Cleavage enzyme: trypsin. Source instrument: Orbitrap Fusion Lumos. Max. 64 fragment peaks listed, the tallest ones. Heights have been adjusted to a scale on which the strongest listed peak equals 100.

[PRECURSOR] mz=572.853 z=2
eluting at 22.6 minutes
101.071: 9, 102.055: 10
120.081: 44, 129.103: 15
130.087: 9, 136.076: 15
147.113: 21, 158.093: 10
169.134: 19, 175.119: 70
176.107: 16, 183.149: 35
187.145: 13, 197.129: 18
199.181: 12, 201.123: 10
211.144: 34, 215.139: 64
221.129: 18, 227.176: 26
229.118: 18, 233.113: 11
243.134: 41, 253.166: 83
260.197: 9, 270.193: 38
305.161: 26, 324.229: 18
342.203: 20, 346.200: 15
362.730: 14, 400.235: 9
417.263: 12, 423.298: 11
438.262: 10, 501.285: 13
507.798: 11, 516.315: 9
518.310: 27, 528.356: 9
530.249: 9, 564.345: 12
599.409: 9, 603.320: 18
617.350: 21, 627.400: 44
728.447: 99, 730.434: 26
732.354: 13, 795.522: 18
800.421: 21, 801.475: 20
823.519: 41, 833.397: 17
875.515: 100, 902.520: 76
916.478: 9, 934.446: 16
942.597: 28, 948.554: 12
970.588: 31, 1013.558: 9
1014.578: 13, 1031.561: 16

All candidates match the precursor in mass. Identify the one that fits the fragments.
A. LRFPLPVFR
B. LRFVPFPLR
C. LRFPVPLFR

Option A. b and y ions matched: 12 for A, 8 for B and 9 for C.

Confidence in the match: 0.99
Peak assignments: 175.119 y1; 518.310 y4; 728.447 y6; 875.515 y7; 438.262 y7²⁺; 516.315 y8²⁺; 270.193 b2; 417.263 b3; 627.400 b5; 362.730 b6²⁺; 823.519 b7; 970.588 b8; 158.093 y1-NH3; 305.161 y2-NH3; 501.285 y4-NH3; 507.798 y8-NH3²⁺; 253.166 b2-NH3; 400.235 b3-NH3; 599.409 a5; 795.522 a7; 942.597 a8; 564.345 parent-NH3²⁺; 169.134 int PV-CO; 183.149 int PL-CO; 197.129 int PV; 211.144 int PL; 120.081 F immonium